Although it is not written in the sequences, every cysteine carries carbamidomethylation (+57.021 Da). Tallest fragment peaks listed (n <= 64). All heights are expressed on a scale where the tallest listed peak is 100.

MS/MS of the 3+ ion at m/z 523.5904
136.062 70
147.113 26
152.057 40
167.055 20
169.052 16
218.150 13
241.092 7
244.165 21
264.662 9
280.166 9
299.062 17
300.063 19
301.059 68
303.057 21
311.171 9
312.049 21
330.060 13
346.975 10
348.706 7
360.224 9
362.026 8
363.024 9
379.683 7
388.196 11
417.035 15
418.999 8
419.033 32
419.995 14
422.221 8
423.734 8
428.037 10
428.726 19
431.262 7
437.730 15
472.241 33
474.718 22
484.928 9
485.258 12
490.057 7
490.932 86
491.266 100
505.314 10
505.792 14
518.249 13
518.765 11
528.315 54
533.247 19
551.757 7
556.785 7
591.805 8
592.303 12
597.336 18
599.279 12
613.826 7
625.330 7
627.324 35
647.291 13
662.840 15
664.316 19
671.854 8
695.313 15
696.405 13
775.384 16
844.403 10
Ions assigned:
- 147.113: y1 +K
- 218.150: y2 +A
- 360.224: y4 +AA
- 431.262: y5 +A
- 528.315: y6 +P
- 264.662: y6^2
- 695.313: y7 +S(ph)
- 518.765: y10^2 +NKV
- 533.247: b4
- 647.291: b5 +N
- 775.384: b6 +K
- 388.196: b6^2
- 437.730: b7^2 +V
- 597.336: y7-H3PO4
- 696.405: y8-H3PO4
- 348.706: y8-H3PO4^2
- 379.683: b6-NH3^2
- 428.726: b7-H2O^2
- 472.241: b8-H3PO4^2
- 591.805: b11-H3PO4^2
- 627.324: b12-H3PO4^2
- 662.840: b13-H3PO4^2
- 490.932: precursor-H3PO4^3
- 311.171: internal PAAA
- 491.266: precursor-H3PO4^3 iso1
Possible peptides:
  FNRDNKVS(ph)PAAAAK (99%)
Modified residues: phosphorylation on S8; Monoisotopic mass: 1567.7508 Da; Bonds covered: 9 of 13; Residues the ladder does not order: F1-D4

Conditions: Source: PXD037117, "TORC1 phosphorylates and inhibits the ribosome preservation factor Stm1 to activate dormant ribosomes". Species listed for the study: Saccharomyces cerevisiae and Homo sapiens. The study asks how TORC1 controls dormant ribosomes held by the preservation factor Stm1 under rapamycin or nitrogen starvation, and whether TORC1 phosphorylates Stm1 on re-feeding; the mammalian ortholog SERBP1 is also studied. Sample conditions: extract: phosphopeptides (Fe(III)-IMAC enrichment). The experiment used Orbitrap Fusion Lumos as its mass spectrometer.